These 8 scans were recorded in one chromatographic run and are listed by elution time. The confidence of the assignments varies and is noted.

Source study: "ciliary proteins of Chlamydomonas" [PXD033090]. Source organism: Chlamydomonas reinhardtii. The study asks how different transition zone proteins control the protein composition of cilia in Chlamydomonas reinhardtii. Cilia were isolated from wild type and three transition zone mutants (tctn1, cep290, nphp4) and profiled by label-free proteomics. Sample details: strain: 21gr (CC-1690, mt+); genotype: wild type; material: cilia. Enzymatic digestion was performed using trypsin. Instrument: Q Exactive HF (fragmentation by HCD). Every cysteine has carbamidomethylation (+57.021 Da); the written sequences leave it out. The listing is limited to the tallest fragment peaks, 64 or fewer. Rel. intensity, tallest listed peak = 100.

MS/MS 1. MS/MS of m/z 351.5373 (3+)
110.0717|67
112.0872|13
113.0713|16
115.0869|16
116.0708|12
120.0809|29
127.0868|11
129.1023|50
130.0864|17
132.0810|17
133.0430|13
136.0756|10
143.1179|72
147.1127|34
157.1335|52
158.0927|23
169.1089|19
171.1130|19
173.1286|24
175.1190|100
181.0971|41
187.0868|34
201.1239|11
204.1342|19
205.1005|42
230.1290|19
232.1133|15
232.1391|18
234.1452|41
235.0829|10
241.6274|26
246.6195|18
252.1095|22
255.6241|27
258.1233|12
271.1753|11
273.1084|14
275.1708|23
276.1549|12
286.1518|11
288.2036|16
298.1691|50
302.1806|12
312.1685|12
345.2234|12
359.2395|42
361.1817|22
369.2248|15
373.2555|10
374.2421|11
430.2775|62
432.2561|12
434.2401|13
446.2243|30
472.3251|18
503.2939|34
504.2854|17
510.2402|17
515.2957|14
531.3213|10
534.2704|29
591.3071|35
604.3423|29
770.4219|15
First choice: HRDTLAAIR
Match confidence: 99%
Also possible: none
Bond coverage: 6 of 8
Taxon: Chlamydomonas reinhardtii
Residues whose order the peaks leave open: H1-D3
Assignments: imm. H at 110.0717; imm. R-NH3 at 112.0872; y1-NH3 at 158.0927; y1 at 175.1190; b3 2+ at 205.1005; b4-H2O 2+ at 246.6195; b4 2+ at 255.6241; y2-NH3 at 271.1753; b2-H2O at 276.1549; y2 at 288.2036; b5 2+ at 312.1685; y3 at 359.2395; y4 at 430.2775; b4 at 510.2402

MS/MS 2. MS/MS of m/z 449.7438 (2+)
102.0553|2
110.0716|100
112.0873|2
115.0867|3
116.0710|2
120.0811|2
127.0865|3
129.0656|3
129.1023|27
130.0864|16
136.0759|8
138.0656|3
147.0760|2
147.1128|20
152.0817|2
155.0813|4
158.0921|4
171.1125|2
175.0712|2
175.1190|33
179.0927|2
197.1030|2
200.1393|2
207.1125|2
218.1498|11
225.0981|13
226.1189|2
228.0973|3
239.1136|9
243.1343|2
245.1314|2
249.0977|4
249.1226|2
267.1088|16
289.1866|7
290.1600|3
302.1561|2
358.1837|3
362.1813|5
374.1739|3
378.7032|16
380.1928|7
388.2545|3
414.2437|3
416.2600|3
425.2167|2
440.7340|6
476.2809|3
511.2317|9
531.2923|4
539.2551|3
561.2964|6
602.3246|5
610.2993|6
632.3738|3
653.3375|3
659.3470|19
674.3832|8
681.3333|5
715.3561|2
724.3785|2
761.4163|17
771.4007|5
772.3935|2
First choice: HEIMVAAK
Match confidence: 99%
Also possible: none
Bond coverage: 7 of 7
Taxon: Chlamydomonas reinhardtii
Residues whose order the peaks leave open: none
Assignments: imm. E at 102.0553; imm. H at 110.0716; y1-H2O at 129.1023; y1-NH3 at 130.0864; y1 at 147.1128; internal VA at 171.1125; y2-H2O at 200.1393; y2 at 218.1498; a2 at 239.1136; internal EI at 243.1343; internal IM at 245.1314; b2-H2O at 249.0977; b2 at 267.1088; y3 at 289.1866; b3-H2O at 362.1813; internal EIM at 374.1739; b3 at 380.1928; y4 at 388.2545; precursor-H2O 2+ at 440.7340; b4 at 511.2317; b5 at 610.2993; y6 at 632.3738; a6 at 653.3375; b6 at 681.3333; y7 at 761.4163

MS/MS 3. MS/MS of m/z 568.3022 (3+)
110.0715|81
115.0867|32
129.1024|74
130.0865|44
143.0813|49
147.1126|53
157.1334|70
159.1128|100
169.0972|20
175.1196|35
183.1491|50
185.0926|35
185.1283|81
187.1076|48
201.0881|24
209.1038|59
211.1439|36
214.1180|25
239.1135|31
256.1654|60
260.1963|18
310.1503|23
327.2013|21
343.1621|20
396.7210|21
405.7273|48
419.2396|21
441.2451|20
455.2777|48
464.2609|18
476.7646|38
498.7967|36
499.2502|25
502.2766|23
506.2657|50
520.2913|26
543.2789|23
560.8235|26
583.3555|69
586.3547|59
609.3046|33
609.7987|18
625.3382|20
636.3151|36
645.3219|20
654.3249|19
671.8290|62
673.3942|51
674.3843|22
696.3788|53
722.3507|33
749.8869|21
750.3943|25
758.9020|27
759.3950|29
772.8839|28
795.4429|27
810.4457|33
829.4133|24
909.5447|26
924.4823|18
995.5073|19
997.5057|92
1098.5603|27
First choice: VSPLAHTPAGEERPNK
Match confidence: 90%
Also possible: none
Bond coverage: 5 of 15
Taxon: Chlamydomonas reinhardtii
Residues whose order the peaks leave open: V1-S2, P3-H6, P8-A9, G10-N15
Assignments: imm. H at 110.0715; y1-H2O at 129.1024; y1-NH3 at 130.0865; y1 at 147.1126; a2 at 159.1128; b2-H2O at 169.0972; b2 at 187.1076; a3 at 256.1654; internal AHT at 310.1503; internal PLAH at 419.2396; y9 2+ at 499.2502; y14 3+ at 506.2657; internal PLAHT at 520.2913; y11-H2O 2+ at 609.3046; y11-NH3 2+ at 609.7987; y5-H2O at 625.3382; y12-NH3 2+ at 645.3219; y14-H2O 2+ at 749.8869; y14-NH3 2+ at 750.3943; y14 2+ at 758.9020; y7 at 829.4133; y9 at 997.5057; y10 at 1098.5603
Apparently also in the isolation window: ALAAHSPAGTLK, 2+, precursor 568.83. Ions: b2 at 185.1283; y2 at 260.1963; b4 at 327.2013; b5 at 464.2609; y6 at 586.3547; y8 at 810.4457

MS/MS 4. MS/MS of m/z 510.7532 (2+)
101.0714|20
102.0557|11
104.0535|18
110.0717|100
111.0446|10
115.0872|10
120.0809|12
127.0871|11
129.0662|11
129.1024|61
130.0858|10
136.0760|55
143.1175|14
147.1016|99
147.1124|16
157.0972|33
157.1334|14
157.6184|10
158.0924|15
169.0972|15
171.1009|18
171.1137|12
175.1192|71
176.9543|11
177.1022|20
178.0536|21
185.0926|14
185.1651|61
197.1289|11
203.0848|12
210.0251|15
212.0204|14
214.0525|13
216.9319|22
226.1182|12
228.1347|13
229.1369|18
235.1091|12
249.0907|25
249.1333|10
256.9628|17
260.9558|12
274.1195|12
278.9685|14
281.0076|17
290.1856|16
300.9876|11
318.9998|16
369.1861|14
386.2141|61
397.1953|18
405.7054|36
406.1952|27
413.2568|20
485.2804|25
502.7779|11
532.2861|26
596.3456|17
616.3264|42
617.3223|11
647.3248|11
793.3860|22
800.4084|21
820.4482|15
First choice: GVTM[+15.9949]MVPNR
Match confidence: 98%
Also possible: none
Bond coverage: 5 of 8
Residues whose order the peaks leave open: G1-V2, T3-M4, P7-N8
Assignments: imm. M at 104.0535; a2 at 129.1024; b2 at 157.0972; y1-NH3 at 158.0924; y1 at 175.1192; y3-NH3 at 369.1861; y3 at 386.2141; y4 at 485.2804; y5 at 616.3264; y7-CH4SO at 800.4084

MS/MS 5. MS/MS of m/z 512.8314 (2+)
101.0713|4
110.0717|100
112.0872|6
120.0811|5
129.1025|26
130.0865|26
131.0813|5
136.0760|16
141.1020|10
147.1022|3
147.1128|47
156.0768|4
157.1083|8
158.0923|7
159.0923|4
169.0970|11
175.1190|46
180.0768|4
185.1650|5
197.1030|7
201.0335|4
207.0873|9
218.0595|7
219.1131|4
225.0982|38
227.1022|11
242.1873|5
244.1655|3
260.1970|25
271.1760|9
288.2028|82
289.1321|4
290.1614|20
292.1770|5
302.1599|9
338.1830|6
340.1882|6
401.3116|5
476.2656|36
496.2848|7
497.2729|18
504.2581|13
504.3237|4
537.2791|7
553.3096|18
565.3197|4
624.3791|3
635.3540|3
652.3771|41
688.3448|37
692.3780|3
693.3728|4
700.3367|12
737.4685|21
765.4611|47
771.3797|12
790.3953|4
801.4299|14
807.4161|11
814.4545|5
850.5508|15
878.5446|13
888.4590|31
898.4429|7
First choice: RPVAEVIIK
Match confidence: 95%
Also possible: none
Bond coverage: 4 of 8
Taxon: Chlamydomonas reinhardtii
Residues whose order the peaks leave open: R1-E5
Assignments: imm. R-NH3 at 112.0872; y1-H2O at 129.1025; y1-NH3 at 130.0865; y1 at 147.1128; y2-H2O at 242.1873; y2 at 260.1970; b5 at 553.3096; a6 at 624.3791; b6-NH3 at 635.3540; b6 at 652.3771; a7 at 737.4685; b7 at 765.4611; a8 at 850.5508; b8 at 878.5446
Apparently also in the isolation window: HSLPDGIMR, 2+, precursor 513.27. Ions: y1 at 175.1190; b2 at 225.0982; b3 at 338.1830; y4 at 476.2656; y6 at 688.3448; y7 at 801.4299; y8 at 888.4590

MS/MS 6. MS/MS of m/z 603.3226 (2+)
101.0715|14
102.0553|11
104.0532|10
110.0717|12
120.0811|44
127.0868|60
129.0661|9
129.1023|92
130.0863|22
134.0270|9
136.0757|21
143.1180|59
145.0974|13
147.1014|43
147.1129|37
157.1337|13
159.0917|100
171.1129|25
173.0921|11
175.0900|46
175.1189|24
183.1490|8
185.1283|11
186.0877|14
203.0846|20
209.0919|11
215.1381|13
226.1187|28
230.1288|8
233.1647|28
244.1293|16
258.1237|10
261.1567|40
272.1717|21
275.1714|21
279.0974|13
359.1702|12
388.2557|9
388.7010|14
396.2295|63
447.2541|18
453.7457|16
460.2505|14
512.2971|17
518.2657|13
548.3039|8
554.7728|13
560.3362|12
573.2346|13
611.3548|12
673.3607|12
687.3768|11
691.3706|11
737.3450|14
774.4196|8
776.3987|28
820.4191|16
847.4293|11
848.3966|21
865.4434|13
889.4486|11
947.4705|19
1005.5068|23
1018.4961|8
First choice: DKPICIFANK
Match confidence: 90%
Also possible: none
Bond coverage: 4 of 9
Residues whose order the peaks leave open: D1-K2, I4-A8
Assignments: imm. F at 120.0811; y1-H2O at 129.1023; y1-NH3 at 130.0863; y1 at 147.1129; b2-H2O at 226.1187; b2 at 244.1293; y2 at 261.1567; y7 at 865.4434

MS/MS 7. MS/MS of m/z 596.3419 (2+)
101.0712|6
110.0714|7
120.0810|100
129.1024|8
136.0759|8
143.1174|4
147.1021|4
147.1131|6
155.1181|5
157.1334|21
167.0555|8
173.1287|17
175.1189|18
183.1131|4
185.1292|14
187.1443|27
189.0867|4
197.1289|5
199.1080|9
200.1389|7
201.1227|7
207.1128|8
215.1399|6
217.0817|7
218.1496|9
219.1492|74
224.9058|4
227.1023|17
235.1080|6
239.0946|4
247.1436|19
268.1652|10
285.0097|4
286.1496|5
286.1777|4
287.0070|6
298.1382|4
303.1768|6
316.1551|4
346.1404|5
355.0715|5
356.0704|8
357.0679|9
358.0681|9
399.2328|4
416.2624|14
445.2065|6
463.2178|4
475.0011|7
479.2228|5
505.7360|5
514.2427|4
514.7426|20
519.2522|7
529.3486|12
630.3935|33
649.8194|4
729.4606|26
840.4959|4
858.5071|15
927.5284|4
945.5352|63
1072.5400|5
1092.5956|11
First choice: VFSEVTLLQR
Match confidence: 99%
Also possible: none
Bond coverage: 9 of 9
Taxon: Chlamydomonas reinhardtii
Residues whose order the peaks leave open: none
Assignments: imm. Q at 101.0712; imm. F at 120.0810; internal VT-CO at 173.1287; y1 at 175.1189; internal VT-H2O at 183.1131; internal TL-CO at 187.1443; internal SE-CO at 189.0867; internal TL-H2O at 197.1289; internal VT at 201.1227; internal FS-CO at 207.1128; internal TL at 215.1399; internal SE at 217.0817; a2 at 219.1492; internal FS at 235.1080; b2 at 247.1436; y2-NH3 at 286.1496; y2 at 303.1768; y3-NH3 at 399.2328; y3 at 416.2624; b4-H2O at 445.2065; b4 at 463.2178; y4 at 529.3486; y5 at 630.3935; y6 at 729.4606; y7-H2O at 840.4959; y7 at 858.5071; y8-H2O at 927.5284; y8 at 945.5352; y9 at 1092.5956

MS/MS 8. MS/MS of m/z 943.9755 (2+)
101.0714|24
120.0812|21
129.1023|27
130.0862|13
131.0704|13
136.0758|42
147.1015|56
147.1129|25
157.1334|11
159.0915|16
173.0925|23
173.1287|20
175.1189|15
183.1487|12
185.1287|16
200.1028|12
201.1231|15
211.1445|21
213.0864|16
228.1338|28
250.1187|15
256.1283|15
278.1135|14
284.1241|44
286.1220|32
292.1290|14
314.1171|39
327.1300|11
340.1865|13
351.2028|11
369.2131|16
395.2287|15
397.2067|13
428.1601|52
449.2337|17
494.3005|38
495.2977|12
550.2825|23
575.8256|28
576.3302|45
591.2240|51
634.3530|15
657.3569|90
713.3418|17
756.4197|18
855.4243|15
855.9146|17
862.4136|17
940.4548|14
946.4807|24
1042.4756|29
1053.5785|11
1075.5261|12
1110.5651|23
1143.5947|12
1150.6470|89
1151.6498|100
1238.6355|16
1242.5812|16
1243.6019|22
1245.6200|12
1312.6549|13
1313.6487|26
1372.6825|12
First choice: LSQGEYVAVEALESTYK
Match confidence: 70%
Also possible: CGINYQPPTVVPGGDLAK selected as M+1 [15%]; anything else [15%]
The fragments do not clearly separate these candidates.
Assignments, taking the likeliest candidate: imm. Q at 101.0714; y1-H2O at 129.1023; y1-NH3 at 130.0862; imm. Y at 136.0758; y1 at 147.1129; a2 at 173.1287; b2 at 201.1231; y8 at 940.4548; y10 at 1110.5651; b12-NH3 at 1243.6019; y12 at 1372.6825